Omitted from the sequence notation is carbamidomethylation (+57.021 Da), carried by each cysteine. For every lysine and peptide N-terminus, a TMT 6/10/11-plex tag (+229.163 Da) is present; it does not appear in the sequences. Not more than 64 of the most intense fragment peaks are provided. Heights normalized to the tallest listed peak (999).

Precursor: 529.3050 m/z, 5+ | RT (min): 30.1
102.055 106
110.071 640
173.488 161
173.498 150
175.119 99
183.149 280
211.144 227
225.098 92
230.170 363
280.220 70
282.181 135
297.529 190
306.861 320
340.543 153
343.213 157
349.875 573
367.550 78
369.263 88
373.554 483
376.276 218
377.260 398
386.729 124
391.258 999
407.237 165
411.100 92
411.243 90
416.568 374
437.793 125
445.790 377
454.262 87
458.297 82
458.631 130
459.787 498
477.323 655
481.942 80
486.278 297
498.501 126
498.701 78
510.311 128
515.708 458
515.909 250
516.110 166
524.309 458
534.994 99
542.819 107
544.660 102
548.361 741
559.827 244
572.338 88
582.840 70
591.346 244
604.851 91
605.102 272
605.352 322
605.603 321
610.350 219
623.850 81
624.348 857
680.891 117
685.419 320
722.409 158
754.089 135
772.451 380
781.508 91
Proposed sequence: KGHHEAELTPLAQSHATK (prob. 99%)
Chemical formula: C108[13C]12H195N30[15N]3O33
Calculated monoisotopic mass: 2641.4909 Da
Precursor mass error: -0.9 ppm
Matched intensity: 65%
Backbone bonds with an ion: 14 of 17
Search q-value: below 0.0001
Stretches of unproven order: K1-H3, A12-Q13
Fragment assignments: imm E = 102.055, imm H = 110.071, int PL-CO = 183.149, int PL = 211.144, int SH = 225.098, cleaved tag = 230.170, int PLA = 282.181, b4³⁺ = 306.861, y4²⁺ = 343.213, b5³⁺ = 349.875, b6³⁺ = 373.554, y1 = 376.276, y5²⁺ = 386.729, b3²⁺ = 391.258, b7³⁺ = 416.568, b8³⁺ = 454.262, b4²⁺ = 459.787, y2 = 477.323, y7²⁺ = 486.278, b5²⁺ = 524.309, y8²⁺ = 542.819, y3 = 548.361, b6²⁺ = 559.827, y9²⁺ = 591.346, b7²⁺ = 624.348, b8²⁺ = 680.891, y4 = 685.419, b9-H2O²⁺ = 722.409, y5 = 772.451, b3 = 781.508

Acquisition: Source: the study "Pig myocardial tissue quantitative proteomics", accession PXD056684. This one is from Sus scrofa domesticus. Myocardial proteins were digested with trypsin on 30K filters and labelled with TMT10plex. Peptides were separated on a 50 cm C18 nano-column with a 300 min gradient and analysed on an Orbitrap Fusion by DDA with HCD fragmentation. Recorded for this sample: strain: Large White; material: myocardial tissue. The peptides come from proteins digested with trypsin. How were the spectra acquired? On Orbitrap Fusion, using HCD.